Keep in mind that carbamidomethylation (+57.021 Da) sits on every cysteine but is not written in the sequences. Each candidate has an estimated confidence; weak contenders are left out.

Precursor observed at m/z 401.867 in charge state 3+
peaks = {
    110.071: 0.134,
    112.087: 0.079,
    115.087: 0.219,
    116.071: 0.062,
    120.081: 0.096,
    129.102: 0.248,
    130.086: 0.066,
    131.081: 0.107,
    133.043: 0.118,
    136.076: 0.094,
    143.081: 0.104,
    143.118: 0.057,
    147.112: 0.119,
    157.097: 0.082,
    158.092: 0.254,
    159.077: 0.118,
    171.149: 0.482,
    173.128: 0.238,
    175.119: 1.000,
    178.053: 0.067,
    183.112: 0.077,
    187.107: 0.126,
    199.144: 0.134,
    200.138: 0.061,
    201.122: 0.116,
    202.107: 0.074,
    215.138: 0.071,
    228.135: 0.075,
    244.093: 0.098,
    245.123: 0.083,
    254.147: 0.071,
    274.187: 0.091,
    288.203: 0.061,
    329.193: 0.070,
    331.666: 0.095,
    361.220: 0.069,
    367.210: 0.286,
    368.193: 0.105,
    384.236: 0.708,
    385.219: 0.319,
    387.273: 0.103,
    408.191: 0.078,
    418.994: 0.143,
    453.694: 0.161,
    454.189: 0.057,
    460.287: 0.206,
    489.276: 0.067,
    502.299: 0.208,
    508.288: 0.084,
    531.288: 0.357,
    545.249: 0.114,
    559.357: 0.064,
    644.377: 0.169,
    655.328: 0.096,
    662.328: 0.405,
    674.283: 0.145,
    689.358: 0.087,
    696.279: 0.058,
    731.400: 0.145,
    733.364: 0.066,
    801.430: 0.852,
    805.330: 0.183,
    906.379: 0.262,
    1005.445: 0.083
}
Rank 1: VVVTMEHCTK
Assignment confidence: near certain
Elemental formula: C50H86N14O16S2; Calculated monoisotopic mass: 1202.5788 Da; Matched intensity: 21%; Bond coverage: 6 of 9; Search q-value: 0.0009; Observed mass: 1202.579 Da
Peak assignments: Imm-H 110.071; y2-NH3++ 116.071; y1-H2O 129.102; y1-NH3 130.086; Imm-C(cam) 133.043; y1 147.112; a2 171.149; b2 199.144; y3 408.191; y7++ 453.694; y4 545.249; y6 805.330; y7 906.379; y8 1005.445

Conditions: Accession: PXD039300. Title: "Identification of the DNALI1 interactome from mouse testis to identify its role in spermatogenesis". The sample material stems from Mus musculus. Sample conditions: material: testis; genotype: Dnali1 knockout; treatment: anti-DNALI1 immunoprecipitation; extract: anti-DNALI1 immunoprecipitate; method: Orbitrap Fusion HCD DDA. The digestion used trypsin. Note that fragments of known charge are reported as if singly charged.